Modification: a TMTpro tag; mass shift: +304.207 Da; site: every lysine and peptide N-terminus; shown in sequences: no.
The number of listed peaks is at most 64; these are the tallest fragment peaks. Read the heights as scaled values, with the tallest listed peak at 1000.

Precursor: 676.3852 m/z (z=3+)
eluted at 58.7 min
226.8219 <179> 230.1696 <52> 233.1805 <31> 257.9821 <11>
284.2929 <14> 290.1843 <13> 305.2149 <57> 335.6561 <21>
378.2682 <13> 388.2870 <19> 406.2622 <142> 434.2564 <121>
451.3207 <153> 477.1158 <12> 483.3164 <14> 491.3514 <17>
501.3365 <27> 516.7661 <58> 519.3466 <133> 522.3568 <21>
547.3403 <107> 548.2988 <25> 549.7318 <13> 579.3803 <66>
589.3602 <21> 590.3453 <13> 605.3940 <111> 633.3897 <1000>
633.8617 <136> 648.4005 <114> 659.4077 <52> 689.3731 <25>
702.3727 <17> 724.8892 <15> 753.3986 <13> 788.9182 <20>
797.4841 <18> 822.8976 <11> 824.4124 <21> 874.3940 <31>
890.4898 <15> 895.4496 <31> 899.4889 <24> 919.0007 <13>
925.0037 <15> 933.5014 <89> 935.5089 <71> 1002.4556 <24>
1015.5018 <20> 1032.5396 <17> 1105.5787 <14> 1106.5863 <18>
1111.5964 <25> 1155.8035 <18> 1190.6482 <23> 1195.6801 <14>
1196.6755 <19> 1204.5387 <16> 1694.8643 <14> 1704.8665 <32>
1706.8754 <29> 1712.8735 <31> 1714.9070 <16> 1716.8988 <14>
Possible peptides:
- EERPTDVVFAGAK, probability 0.99
Mods: only the fixed ones; Cleavages seen: 7 of 12; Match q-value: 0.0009; Order not shown by the fragments: E2-D6
Fragment matches:
226.8219 <179> [unassigned] 230.1696 <52> [unassigned] 233.1805 <31> [unassigned] 257.9821 <11> [unassigned]
284.2929 <14> [unassigned] 290.1843 <13> [unassigned] 305.2149 <57> [intact tag] 335.6561 <21> [unassigned]
378.2682 <13> [unassigned] 388.2870 <19> [unassigned] 406.2622 <142> [a1] 434.2564 <121> [b1]
451.3207 <153> [y1] 477.1158 <12> [unassigned] 483.3164 <14> [unassigned] 491.3514 <17> [unassigned]
501.3365 <27> [unassigned] 516.7661 <58> [b6²⁺] 519.3466 <133> [unassigned] 522.3568 <21> [y2]
547.3403 <107> [unassigned] 548.2988 <25> [unassigned] 549.7318 <13> [unassigned] 579.3803 <66> [y3]
589.3602 <21> [unassigned] 590.3453 <13> [unassigned] 605.3940 <111> [unassigned] 633.3897 <1000> [y4-NH3]
633.8617 <136> [unassigned] 648.4005 <114> [unassigned] 659.4077 <52> [unassigned] 689.3731 <25> [b9²⁺]
702.3727 <17> [b3-NH3] 724.8892 <15> [b10²⁺] 753.3986 <13> [b11²⁺] 788.9182 <20> [b12²⁺]
797.4841 <18> [y5] 822.8976 <11> [unassigned] 824.4124 <21> [unassigned] 874.3940 <31> [unassigned]
890.4898 <15> [unassigned] 895.4496 <31> [unassigned] 899.4889 <24> [b5-H2O] 919.0007 <13> [unassigned]
925.0037 <15> [unassigned] 933.5014 <89> [unassigned] 935.5089 <71> [unassigned] 1002.4556 <24> [unassigned]
1015.5018 <20> [b6-NH3] 1032.5396 <17> [unassigned] 1105.5787 <14> [unassigned] 1106.5863 <18> [unassigned]
1111.5964 <25> [unassigned] 1155.8035 <18> [unassigned] 1190.6482 <23> [unassigned] 1195.6801 <14> [unassigned]
1196.6755 <19> [unassigned] 1204.5387 <16> [unassigned] 1694.8643 <14> [unassigned] 1704.8665 <32> [unassigned]
1706.8754 <29> [unassigned] 1712.8735 <31> [unassigned] 1714.9070 <16> [unassigned] 1716.8988 <14> [unassigned]

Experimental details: Protein cleavage by trypsin. The experiment used Orbitrap Fusion Lumos as its mass spectrometer.